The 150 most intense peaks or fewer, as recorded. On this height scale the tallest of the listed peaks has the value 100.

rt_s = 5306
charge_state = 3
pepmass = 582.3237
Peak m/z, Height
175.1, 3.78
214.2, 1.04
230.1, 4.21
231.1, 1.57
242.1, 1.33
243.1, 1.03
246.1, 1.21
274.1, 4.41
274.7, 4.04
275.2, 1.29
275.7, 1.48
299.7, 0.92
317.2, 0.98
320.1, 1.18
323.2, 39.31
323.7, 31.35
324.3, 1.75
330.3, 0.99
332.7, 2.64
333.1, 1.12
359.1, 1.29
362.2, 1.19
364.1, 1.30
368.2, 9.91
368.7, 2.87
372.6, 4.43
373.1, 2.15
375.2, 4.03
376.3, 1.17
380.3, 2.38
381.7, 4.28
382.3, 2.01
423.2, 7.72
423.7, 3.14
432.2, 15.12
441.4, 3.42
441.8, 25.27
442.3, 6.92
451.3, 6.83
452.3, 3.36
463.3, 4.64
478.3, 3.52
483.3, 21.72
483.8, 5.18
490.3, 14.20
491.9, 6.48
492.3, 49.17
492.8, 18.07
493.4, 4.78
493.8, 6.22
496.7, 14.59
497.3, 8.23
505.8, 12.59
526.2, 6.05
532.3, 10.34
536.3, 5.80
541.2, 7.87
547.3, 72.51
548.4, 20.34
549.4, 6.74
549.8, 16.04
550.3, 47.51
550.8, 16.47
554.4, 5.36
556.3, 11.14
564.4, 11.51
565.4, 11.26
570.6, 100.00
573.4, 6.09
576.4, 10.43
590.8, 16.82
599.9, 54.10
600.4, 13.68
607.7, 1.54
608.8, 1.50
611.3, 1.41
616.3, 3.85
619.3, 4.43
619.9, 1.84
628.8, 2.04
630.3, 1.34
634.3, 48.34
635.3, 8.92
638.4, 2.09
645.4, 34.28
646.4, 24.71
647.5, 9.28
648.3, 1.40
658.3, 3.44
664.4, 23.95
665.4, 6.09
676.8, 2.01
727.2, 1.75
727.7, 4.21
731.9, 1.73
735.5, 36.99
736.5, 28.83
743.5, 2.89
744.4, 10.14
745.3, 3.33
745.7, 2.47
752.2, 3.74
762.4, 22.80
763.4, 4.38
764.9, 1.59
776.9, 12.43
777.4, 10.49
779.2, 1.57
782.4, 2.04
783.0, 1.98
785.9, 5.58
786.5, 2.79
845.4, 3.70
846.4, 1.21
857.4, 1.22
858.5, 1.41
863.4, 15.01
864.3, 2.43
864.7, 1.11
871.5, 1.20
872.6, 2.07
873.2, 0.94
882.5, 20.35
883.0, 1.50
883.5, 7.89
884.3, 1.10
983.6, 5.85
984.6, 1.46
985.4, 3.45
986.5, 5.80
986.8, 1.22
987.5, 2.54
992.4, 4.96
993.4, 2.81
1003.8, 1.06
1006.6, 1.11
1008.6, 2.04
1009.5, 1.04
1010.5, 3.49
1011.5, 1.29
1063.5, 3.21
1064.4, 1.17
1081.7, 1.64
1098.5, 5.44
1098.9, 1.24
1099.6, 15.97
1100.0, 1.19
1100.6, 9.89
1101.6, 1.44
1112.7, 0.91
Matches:
* (tmtpro)-FLVAFTQSGDTVR (0.99)
Molecular formula: C73[13C]7H126N18[15N]2O23
Calculated mass: 1743.9480 Da
Share of listed intensity explained: 45%
Cleavages seen: 9 of 12
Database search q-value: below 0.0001
Neutral mass: 1743.949 Da
Peak labels: 175.1 [y1], 375.2 [y3], 490.3 [y4], 547.3 [y5], 634.3 [y6], 762.4 [y7], 381.7 [y7^2], 863.4 [y8], 432.2 [y8^2], 1010.5 [y9], 505.8 [y9^2], 541.2 [y10^2], 664.4 [b3], 735.5 [b4], 368.2 [b4^2], 882.5 [b5], 441.8 [b5^2], 983.6 [b6], 492.3 [b6^2], 556.3 [b7^2], 599.9 [b8^2], 785.9 [b12^2], 496.7 [y9-H2O^2], 532.3 [y10-H2O^2], 483.3 [b6-H2O^2], 776.9 [b12-H2O^2], 590.8 [y11^2 or b8-H2O^2], 576.4 [precursor-H2O^3], 376.3 [y3 isotope], 548.4 [y5 isotope], 635.3 [y6 isotope], 665.4 [b3 isotope], 763.4 [y7 isotope], 864.3 [y8 isotope], 984.6 [b6 isotope], 1011.5 [y9 isotope]

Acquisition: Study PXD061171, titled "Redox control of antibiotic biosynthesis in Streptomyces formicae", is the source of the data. Biological source: Streptomyces formicae. Biomass from SFM agar (5 days, cellophane) lysed in SDS, chloroform/methanol precipitation, trypsin digestion in SDC, TMT16plex labelling, pooled, high-pH reversed-phase fractionation, LC-MS/MS on Orbitrap Eclipse. Conditions of this sample: material: whole-cell biomass; medium: SFM agar; time: 5 days growth. Peptides were produced with trypsin as the protease. The fragmentation method was CID, and the measurements were made on Orbitrap Eclipse. Fragment tolerance: 0.5 m/z.